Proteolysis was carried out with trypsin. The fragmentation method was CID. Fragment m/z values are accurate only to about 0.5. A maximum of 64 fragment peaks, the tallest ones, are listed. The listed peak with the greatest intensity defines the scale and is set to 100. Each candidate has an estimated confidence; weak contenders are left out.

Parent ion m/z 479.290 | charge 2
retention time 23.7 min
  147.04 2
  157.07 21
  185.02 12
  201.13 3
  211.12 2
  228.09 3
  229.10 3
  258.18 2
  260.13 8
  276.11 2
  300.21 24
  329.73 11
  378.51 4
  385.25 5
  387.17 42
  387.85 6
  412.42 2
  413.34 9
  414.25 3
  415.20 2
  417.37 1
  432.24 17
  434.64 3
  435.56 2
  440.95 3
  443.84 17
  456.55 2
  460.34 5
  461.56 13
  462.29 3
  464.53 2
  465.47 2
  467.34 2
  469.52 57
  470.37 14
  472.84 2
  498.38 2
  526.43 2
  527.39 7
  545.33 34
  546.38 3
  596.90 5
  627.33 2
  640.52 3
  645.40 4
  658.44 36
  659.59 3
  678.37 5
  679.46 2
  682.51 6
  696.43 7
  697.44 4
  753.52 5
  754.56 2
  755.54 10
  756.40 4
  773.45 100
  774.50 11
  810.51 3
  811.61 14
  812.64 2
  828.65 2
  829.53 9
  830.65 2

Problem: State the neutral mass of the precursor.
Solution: Mass (neutral) 956.565 Da, computed as (m/z − 1.00728) × 2.

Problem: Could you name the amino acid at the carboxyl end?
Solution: K, lysine.

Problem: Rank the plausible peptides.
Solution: AIDLLREK
Estimated confidence: 0.99

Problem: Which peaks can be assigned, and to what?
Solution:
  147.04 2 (unknown)
  157.07 21 (a2)
  185.02 12 (b2)
  201.13 3 (unknown)
  211.12 2 (unknown)
  228.09 3 (unknown)
  229.10 3 (unknown)
  258.18 2 (unknown)
  260.13 8 (unknown)
  276.11 2 (y2)
  300.21 24 (b3)
  329.73 11 (y5²⁺)
  378.51 4 (unknown)
  385.25 5 (a4)
  387.17 42 (y6²⁺)
  387.85 6 (unknown)
  412.42 2 (unknown)
  413.34 9 (b4)
  414.25 3 (unknown)
  415.20 2 (unknown)
  417.37 1 (unknown)
  432.24 17 (y3)
  434.64 3 (unknown)
  435.56 2 (unknown)
  440.95 3 (unknown)
  443.84 17 (y7²⁺)
  456.55 2 (unknown)
  460.34 5 (unknown)
  461.56 13 (unknown)
  462.29 3 (unknown)
  464.53 2 (unknown)
  465.47 2 (unknown)
  467.34 2 (unknown)
  469.52 57 (unknown)
  470.37 14 (unknown)
  472.84 2 (unknown)
  498.38 2 (unknown)
  526.43 2 (unknown)
  527.39 7 (y4-H2O)
  545.33 34 (y4)
  546.38 3 (y4 13C)
  596.90 5 (unknown)
  627.33 2 (unknown)
  640.52 3 (y5-H2O)
  645.40 4 (unknown)
  658.44 36 (y5)
  659.59 3 (y5 13C)
  678.37 5 (unknown)
  679.46 2 (unknown)
  682.51 6 (b6)
  696.43 7 (unknown)
  697.44 4 (unknown)
  753.52 5 (unknown)
  754.56 2 (unknown)
  755.54 10 (y6-H2O)
  756.40 4 (unknown)
  773.45 100 (y6)
  774.50 11 (y6 13C)
  810.51 3 (unknown)
  811.61 14 (b7)
  812.64 2 (b7 13C)
  828.65 2 (unknown)
  829.53 9 (unknown)
  830.65 2 (unknown)

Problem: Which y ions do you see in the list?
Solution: y2, y3, y4, y5, y6 and y7.

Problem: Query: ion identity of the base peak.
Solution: Peak at m/z 773.45, assigned y6: the last 6 residues (DLLREK), charge 1+.